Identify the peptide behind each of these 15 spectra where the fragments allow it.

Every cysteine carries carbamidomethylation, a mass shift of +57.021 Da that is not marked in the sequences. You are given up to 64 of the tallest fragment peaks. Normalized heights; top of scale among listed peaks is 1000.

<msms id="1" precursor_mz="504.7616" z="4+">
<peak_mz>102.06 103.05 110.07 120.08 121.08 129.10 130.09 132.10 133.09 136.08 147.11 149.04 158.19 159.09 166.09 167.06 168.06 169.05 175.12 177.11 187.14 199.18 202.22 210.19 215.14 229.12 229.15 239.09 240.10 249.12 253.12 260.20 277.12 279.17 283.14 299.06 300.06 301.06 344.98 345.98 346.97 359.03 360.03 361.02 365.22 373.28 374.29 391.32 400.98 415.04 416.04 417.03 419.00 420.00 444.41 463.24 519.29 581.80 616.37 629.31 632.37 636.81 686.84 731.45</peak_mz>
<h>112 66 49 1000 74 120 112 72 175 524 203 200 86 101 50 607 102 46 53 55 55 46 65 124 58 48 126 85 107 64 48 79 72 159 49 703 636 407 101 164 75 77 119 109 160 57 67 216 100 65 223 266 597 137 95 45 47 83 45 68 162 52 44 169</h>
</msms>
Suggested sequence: unidentified
Measured neutral mass: 2015.017 Da

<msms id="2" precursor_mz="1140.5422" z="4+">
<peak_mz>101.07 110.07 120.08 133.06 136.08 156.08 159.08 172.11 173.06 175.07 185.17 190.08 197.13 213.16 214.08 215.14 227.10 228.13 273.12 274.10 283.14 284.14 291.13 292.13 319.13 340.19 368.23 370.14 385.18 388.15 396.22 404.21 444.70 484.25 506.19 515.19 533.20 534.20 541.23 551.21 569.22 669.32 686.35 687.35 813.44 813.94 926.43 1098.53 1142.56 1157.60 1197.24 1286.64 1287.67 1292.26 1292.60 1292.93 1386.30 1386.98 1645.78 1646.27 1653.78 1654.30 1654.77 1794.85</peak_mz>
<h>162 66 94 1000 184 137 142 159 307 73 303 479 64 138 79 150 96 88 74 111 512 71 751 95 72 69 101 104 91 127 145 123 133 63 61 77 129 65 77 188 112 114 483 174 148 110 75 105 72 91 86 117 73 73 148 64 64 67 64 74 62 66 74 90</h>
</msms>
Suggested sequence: no peptide assigned
Measured neutral mass: 4558.140 Da

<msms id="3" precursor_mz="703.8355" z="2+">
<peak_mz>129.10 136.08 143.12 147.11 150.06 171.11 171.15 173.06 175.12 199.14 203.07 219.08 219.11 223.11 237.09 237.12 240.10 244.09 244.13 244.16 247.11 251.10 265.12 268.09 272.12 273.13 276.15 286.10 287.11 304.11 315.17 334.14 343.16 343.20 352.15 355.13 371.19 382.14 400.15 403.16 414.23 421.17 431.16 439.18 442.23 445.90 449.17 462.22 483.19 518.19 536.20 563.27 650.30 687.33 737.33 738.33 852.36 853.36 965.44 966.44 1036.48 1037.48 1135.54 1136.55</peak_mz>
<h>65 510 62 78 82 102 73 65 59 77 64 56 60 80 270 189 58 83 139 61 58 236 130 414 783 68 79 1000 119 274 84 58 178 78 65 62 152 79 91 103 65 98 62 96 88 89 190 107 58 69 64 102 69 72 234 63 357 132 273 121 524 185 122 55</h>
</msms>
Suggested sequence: RDVSPQK(ac)T(ph)PEK [70%]; (ac)-RDVSPQKT(ph)PEK [25%]
The fragments leave the site open.
Measured neutral mass: 1405.656 Da
Annotation for the leading candidate: 147.11 y1 | 276.15 y2 | 852.36 y6 | 1036.48 y8 | 1135.54 y9 | 272.12 b2 | 371.19 b3 | 355.13 y3-H2O | 536.20 y4-H2O | 244.13 a2 | 343.16 a3 | 1136.55 y9 isotope

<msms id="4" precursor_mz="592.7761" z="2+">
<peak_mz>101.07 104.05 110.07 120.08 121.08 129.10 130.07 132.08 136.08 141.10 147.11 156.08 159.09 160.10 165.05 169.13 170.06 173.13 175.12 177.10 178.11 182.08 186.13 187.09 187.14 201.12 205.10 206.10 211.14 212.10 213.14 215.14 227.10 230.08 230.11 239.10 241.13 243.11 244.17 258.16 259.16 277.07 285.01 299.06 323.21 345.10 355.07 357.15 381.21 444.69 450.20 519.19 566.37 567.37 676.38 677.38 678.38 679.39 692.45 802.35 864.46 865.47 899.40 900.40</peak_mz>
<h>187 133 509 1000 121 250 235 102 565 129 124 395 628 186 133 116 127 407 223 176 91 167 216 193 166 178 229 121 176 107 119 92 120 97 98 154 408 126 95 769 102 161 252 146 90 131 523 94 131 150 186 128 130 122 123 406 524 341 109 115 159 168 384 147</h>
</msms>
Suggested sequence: unassigned
Measured neutral mass: 1183.538 Da

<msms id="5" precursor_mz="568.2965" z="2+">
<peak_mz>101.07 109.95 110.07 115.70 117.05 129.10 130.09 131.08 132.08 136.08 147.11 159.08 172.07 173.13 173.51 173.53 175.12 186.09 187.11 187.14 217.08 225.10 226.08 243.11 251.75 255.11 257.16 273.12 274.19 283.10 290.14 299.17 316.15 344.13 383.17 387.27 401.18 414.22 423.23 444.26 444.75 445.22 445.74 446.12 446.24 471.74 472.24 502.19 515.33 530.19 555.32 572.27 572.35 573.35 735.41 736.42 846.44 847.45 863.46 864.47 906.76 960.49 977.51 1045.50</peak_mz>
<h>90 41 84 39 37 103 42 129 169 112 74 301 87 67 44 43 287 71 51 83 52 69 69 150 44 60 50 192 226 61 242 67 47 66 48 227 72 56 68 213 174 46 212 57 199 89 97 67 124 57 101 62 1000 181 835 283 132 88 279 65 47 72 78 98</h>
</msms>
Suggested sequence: unknown
Measured neutral mass: 1134.578 Da

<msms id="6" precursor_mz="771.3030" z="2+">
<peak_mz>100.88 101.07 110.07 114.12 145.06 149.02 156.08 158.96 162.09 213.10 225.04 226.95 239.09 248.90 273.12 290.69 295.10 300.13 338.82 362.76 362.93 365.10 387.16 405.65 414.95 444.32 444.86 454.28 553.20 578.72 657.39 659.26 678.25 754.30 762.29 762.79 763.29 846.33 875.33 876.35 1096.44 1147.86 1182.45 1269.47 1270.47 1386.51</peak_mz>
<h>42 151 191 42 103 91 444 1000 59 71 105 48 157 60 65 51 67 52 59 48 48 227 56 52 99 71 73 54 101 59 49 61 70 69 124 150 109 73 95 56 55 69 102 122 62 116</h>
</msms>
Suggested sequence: no peptide assigned
Measured neutral mass: 1540.591 Da

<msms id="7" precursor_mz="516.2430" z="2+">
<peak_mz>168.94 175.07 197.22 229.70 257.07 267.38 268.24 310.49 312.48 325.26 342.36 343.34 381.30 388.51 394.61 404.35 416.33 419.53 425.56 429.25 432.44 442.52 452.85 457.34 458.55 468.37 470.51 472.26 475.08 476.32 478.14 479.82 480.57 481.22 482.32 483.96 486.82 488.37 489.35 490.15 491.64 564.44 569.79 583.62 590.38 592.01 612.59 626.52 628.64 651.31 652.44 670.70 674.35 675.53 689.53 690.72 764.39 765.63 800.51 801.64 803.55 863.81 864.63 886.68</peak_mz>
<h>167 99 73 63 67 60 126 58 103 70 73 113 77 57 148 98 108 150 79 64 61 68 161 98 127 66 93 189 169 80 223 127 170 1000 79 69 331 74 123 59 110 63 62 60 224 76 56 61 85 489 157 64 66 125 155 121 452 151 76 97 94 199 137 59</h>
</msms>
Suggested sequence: unidentified
Measured neutral mass: 1030.471 Da

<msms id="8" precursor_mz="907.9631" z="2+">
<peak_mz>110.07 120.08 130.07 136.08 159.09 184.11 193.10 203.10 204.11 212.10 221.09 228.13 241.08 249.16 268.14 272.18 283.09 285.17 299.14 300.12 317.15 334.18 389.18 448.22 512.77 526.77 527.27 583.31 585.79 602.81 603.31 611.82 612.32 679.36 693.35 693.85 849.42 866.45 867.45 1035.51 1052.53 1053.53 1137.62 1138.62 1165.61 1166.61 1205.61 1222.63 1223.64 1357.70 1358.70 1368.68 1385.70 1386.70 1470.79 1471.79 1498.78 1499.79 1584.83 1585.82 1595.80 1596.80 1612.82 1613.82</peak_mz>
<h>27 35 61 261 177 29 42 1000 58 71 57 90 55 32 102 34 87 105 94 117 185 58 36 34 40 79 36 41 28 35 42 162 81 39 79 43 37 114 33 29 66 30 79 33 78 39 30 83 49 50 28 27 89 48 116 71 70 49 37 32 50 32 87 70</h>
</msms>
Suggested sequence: none found
Measured neutral mass: 1813.912 Da

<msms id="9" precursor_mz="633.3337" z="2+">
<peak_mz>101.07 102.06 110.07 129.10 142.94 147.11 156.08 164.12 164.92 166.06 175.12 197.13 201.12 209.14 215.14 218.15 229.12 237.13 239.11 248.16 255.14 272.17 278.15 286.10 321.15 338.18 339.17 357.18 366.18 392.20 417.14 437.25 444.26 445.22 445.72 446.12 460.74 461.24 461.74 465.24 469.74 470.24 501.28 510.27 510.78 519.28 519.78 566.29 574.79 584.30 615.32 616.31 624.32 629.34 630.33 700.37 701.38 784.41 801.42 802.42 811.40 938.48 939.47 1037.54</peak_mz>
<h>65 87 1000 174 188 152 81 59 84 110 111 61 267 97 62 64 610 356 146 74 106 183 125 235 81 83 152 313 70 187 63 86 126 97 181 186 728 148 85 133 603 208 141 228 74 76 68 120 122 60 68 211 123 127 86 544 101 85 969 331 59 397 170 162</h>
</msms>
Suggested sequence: VQ(deam)VHAY(ph)RRR [75%]; VQVHAY(ph)RRR picked at isotope +1 [10%]
Deamidation and a 13C precursor both add about 1 Da.
Measured neutral mass: 1264.653 Da
Annotation for the leading candidate: 175.12 y1 | 366.18 y4^2+ | 801.42 y5 | 938.48 y6 | 469.74 y6^2+ | 1037.54 y7 | 229.12 b2 | 465.24 b4 | 784.41 y5-NH3 | 201.12 a2 | 624.32 prec-H2O^2+ | 110.07 immonium H | 802.42 y5 isotope | 939.47 y6 isotope

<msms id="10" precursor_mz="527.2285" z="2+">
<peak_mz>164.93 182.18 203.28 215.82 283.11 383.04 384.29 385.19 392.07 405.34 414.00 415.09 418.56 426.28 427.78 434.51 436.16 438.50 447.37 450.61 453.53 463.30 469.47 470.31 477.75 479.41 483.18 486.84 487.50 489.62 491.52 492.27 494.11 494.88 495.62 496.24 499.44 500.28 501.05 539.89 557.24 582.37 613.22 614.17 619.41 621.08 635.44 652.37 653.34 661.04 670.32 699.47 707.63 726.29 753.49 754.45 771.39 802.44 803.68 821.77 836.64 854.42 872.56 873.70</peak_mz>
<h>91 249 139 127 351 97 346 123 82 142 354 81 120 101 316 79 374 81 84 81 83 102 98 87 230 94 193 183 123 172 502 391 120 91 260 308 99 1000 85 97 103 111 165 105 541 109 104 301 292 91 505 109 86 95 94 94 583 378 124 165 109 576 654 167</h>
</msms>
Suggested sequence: TT(ph)TLSRS(ph)K [50%]; T(ph)TTLSRS(ph)K [20%]; TTT(ph)LSRS(ph)K [15%]; TT(ph)TLS(ph)RSK [5%]
The fragments leave the site open.
Measured neutral mass: 1052.442 Da
Annotation for the leading candidate: 557.24 y4 | 670.32 y5 | 771.39 y6 | 283.11 b2 | 384.29 b3 | 854.42 y7-H3PO4 | 427.78 y7-H3PO4^2+ | 385.19 b3 isotope

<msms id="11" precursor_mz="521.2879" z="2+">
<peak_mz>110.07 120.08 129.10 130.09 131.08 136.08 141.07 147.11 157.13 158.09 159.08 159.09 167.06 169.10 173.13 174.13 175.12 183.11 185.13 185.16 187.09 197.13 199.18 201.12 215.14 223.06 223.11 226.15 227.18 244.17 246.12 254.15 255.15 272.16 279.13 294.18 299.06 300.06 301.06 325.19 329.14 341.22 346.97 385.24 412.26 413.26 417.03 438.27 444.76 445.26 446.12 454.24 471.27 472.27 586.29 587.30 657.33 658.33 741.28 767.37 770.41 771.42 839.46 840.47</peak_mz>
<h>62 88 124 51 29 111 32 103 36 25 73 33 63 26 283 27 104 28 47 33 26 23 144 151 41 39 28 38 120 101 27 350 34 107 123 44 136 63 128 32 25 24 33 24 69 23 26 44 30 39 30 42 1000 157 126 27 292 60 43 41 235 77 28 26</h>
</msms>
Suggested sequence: not identified
Measured neutral mass: 1040.561 Da

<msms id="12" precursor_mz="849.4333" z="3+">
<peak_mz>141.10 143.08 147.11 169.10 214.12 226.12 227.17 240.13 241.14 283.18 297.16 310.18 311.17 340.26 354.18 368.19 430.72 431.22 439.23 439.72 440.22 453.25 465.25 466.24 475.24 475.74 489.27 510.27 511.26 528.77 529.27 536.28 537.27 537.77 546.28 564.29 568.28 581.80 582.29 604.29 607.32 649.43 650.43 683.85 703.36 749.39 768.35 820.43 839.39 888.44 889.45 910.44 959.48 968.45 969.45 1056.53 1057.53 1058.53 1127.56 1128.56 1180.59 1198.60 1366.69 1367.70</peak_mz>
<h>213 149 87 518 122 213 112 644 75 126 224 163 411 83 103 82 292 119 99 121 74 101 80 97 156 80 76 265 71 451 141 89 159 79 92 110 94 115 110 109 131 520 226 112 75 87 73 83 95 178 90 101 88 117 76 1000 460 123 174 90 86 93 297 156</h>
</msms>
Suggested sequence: none found
Measured neutral mass: 2545.278 Da

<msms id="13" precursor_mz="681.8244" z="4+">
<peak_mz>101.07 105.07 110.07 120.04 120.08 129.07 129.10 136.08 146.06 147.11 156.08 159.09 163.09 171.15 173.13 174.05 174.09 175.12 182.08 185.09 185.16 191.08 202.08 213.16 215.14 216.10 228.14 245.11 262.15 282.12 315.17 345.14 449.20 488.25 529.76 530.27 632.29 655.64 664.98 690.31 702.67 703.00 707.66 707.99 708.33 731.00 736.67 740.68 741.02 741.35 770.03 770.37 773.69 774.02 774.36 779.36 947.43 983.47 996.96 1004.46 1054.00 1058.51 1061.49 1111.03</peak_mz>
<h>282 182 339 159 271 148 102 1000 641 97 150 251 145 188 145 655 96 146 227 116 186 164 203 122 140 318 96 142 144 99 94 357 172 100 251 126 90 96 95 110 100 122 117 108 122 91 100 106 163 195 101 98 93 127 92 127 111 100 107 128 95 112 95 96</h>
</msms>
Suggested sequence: none found
Measured neutral mass: 2723.268 Da

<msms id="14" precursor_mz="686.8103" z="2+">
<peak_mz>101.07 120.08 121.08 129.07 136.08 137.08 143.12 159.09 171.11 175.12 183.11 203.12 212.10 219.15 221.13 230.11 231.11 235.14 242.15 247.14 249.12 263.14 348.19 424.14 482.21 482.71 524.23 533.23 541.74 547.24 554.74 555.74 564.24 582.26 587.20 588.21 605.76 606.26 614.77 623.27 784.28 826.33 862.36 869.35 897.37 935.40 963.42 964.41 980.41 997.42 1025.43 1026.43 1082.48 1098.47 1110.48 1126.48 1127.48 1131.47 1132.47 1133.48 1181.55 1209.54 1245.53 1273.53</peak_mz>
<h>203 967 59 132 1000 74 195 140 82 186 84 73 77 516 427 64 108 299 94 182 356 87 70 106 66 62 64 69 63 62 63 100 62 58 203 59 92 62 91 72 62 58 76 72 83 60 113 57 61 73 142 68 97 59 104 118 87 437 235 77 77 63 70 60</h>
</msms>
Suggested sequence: not identified
Measured neutral mass: 1371.606 Da

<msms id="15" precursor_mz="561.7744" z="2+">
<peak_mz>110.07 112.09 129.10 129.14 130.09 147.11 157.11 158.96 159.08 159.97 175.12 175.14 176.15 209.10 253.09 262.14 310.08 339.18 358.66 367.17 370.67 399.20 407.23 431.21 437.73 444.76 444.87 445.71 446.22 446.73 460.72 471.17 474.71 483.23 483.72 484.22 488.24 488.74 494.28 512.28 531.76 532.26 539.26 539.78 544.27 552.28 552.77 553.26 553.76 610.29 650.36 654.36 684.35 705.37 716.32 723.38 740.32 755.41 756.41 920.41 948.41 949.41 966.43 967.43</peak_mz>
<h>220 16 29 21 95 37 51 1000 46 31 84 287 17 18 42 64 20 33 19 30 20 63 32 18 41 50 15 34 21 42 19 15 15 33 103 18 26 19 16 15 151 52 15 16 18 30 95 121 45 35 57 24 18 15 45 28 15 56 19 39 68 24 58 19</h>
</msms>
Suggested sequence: no reliable match
Measured neutral mass: 1121.534 Da

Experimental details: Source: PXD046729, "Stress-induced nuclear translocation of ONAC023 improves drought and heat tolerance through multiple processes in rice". The sample is from Oryza sativa. Mass spectrometer: LTQ Orbitrap Velos. Fragment m/z values are accurate only to about 0.5.